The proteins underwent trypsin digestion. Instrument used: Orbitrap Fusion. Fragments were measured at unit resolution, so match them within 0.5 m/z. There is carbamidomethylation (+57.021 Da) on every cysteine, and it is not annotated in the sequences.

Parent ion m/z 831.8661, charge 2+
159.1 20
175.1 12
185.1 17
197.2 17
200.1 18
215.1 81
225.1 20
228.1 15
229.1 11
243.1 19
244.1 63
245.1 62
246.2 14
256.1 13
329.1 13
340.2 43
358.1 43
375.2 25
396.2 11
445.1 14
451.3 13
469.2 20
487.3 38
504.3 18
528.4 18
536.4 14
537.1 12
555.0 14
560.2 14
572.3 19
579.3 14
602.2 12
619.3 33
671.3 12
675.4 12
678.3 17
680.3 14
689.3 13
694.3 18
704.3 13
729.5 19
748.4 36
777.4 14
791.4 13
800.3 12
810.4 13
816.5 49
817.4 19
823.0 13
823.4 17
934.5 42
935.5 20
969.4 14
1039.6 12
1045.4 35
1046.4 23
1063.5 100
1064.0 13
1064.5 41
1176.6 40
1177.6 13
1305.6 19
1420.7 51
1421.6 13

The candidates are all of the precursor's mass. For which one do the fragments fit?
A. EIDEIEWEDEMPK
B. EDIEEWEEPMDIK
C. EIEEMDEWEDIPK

EIDEIEWEDEMPK, listed as A.

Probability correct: 99%
Peak assignments: y8 = 1063.5, a2 = 215.1, y2 = 244.1, y11 = 1420.7, b3-18 = 340.2, b3 = 358.1, y7 = 934.5, y9 = 1176.6, b4 = 487.3, y6 = 748.4, y5 = 619.3, y3 = 375.2, imm. W = 159.1, b2-18 = 225.1, b4-18 = 469.2, y7+i = 935.5, a5 = 572.3, b6 = 729.5, b2 = 243.1, y10 = 1305.6, y4 = 504.3, y11+i = 1421.6, y9+i = 1177.6, precursor-18^2 = 823.0, y5-17 = 602.2